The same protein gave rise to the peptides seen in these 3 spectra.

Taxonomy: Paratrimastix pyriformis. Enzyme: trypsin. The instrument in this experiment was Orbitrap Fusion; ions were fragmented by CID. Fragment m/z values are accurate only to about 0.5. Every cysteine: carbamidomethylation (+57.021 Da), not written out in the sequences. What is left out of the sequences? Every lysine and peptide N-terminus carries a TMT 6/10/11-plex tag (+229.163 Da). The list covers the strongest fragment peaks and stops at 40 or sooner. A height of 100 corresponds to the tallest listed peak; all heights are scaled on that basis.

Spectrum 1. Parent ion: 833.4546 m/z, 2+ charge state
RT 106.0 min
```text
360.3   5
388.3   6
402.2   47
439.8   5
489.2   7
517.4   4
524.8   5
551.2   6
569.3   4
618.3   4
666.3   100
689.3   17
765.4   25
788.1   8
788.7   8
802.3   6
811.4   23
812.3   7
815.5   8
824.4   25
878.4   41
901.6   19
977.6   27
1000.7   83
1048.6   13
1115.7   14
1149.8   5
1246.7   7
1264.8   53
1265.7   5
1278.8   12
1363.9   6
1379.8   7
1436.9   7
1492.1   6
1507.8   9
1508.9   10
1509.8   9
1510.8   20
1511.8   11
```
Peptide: GTYDVLVATDVAGR 99%
Fragment assignments:
```text
360.3   5 a2
388.3   6 b2
402.2   47 y4
439.8   5 ?
489.2   7 ?
517.4   4 y5
524.8   5 ?
551.2   6 b3
569.3   4 ?
618.3   4 y6
666.3   100 b4
689.3   17 y7
765.4   25 b5
788.1   8 ?
788.7   8 y8
802.3   6 ?
811.4   23 ?
812.3   7 ?
815.5   8 ?
824.4   25 precursor-18^2
878.4   41 b6
901.6   19 y9
977.6   27 b7
1000.7   83 y10
1048.6   13 b8
1115.7   14 y11
1149.8   5 b9
1246.7   7 b10-18
1264.8   53 b10
1265.7   5 b10 13C
1278.8   12 y12
1363.9   6 b11
1379.8   7 y13
1436.9   7 ?
1492.1   6 ?
1507.8   9 ?
1508.9   10 ?
1509.8   9 ?
1510.8   20 ?
1511.8   11 ?
```

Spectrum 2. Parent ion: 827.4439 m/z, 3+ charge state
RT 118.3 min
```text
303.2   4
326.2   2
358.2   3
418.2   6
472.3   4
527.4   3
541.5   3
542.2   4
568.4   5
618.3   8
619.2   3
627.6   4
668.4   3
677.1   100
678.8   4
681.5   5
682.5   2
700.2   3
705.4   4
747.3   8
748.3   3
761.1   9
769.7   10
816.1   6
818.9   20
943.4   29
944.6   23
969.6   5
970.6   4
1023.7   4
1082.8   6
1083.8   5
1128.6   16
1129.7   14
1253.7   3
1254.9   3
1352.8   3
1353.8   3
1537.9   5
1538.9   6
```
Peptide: QPILCQIGNVGQPVESIDQR 99%
Fragment assignments:
```text
303.2   4 y2
326.2   2 ?
358.2   3 b1
418.2   6 y3
472.3   4 y8^2
527.4   3 ?
541.5   3 ?
542.2   4 ?
568.4   5 b3
618.3   8 y5
619.2   3 y5 13C
627.6   4 ?
668.4   3 ?
677.1   100 b10^2
678.8   4 ?
681.5   5 b4
682.5   2 b4 13C
700.2   3 y13^2
705.4   4 b11^2
747.3   8 ?
748.3   3 ?
761.1   9 ?
769.7   10 b12^2
816.1   6 ?
818.9   20 ?
943.4   29 y8
944.6   23 ?
969.6   5 b6
970.6   4 b6 13C
1023.7   4 ?
1082.8   6 b7
1083.8   5 b7 13C
1128.6   16 y10
1129.7   14 y10 13C
1253.7   3 b9
1254.9   3 ?
1352.8   3 b10
1353.8   3 b10 13C
1537.9   5 b12
1538.9   6 b12 13C
```

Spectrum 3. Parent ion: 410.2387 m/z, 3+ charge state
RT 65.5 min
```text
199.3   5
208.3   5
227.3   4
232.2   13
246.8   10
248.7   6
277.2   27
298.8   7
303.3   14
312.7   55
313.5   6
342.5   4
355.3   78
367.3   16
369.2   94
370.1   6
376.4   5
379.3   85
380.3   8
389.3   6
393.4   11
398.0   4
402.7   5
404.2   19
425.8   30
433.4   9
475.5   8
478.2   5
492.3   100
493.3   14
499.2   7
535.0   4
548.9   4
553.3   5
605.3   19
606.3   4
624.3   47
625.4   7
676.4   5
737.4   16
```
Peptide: HEGAILFGR 99%
Fragment assignments:
```text
199.3   5 ?
208.3   5 ?
227.3   4 ?
232.2   13 y2
246.8   10 y4^2
248.7   6 b2^2
277.2   27 b3^2
298.8   7 ?
303.3   14 y5^2
312.7   55 b4^2
313.5   6 ?
342.5   4 ?
355.3   78 ?
367.3   16 b1 or y7^2
369.2   94 b5^2
370.1   6 ?
376.4   5 ?
379.3   85 y3
380.3   8 y3 13C
389.3   6 ?
393.4   11 ?
398.0   4 ?
402.7   5 ?
404.2   19 precursor-18^3
425.8   30 b6^2
433.4   9 ?
475.5   8 ?
478.2   5 ?
492.3   100 y4
493.3   14 y4 13C
499.2   7 b7^2
535.0   4 ?
548.9   4 ?
553.3   5 b3
605.3   19 y5
606.3   4 ?
624.3   47 b4
625.4   7 b4 13C
676.4   5 y6
737.4   16 b5
```

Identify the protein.
RNA helicase (PAPYR_7785, A0ABQ8UFG0).

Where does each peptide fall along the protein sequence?
HEGAILFGR (193-201), QPILCQIGNVGQPVESIDQR (720-739), GTYDVLVATDVAGR (905-918).

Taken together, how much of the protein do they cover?
The coverage comes to 43 of 1278 residues, or 3%.